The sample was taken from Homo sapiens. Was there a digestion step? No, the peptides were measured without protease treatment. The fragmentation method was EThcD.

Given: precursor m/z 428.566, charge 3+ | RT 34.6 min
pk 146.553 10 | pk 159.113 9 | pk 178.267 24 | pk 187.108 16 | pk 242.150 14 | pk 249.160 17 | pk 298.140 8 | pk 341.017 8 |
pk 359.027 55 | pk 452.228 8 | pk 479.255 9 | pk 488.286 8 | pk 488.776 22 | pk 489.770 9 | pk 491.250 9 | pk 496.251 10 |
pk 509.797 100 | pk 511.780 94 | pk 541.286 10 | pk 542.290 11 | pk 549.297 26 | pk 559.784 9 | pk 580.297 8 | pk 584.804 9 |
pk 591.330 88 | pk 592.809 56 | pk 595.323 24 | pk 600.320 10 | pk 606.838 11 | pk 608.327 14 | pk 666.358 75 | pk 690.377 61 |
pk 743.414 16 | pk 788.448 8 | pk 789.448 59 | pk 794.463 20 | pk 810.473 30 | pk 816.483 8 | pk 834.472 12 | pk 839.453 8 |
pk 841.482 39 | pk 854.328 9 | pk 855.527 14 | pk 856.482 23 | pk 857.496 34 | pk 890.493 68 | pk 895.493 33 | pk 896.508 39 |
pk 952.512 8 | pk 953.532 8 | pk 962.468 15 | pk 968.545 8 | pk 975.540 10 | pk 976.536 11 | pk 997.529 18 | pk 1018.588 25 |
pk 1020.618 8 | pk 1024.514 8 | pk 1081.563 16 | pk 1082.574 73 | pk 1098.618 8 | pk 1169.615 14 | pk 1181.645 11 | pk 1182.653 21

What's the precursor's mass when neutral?
The expression (m/z − 1.00728) × 3 evaluates to 1282.676 Da.

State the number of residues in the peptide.
Number of residues: 12.

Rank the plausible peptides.
VSEGTKAVTKYT (99%)

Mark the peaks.
159.113: a2; 187.108: b2; 298.140: b3-H2O; 491.250: c5; 496.251: z4; 509.797: c10^2; 541.286: z10^2; 549.297: y10^2; 584.804: z11^2; 591.330: c11^2; 592.809: y11^2; 595.323: z5; 666.358: z6; 690.377: c7; 789.448: c8; 794.463: z7; 810.473: y7; 890.493: c9; 895.493: z8; 896.508: z8+H; 952.512: z9; 953.532: z9+H; 968.545: y9; 1018.588: c10; 1081.563: z10; 1082.574: z10+H; 1181.645: c11

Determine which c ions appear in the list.
c5, c7, c8, c9, c10 and c11.

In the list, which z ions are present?
z4, z5, z6, z7, z8, z9, z10 and z11.

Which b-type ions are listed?
b2.

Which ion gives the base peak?
That's c10^2 at m/z 509.797, in other words the first 10 residues (VSEGTKAVTK), charge 2+.